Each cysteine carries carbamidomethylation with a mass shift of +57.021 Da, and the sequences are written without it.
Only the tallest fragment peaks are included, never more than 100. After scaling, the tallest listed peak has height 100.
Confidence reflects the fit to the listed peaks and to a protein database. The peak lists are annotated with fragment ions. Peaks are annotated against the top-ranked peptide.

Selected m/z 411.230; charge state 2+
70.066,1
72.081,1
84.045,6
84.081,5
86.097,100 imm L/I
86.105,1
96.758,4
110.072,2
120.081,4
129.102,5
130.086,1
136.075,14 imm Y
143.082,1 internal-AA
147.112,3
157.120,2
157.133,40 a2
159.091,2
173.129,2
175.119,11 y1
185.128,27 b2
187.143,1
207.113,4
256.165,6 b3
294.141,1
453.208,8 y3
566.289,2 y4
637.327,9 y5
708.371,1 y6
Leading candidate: LAALYDR
Est. probability: 98%
Monoisotopic mass: 820.4443 Da | Bond coverage: 5 of 6 | Observed mass: 820.445 Da | Residues the ladder does not order: Y5-D6

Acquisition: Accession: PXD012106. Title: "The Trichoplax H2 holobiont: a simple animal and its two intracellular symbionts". Species sampled: Trichoplax sp. H2. The peptides result from digestion with trypsin. Instrument used: Q Exactive. Fragmentation used: HCD.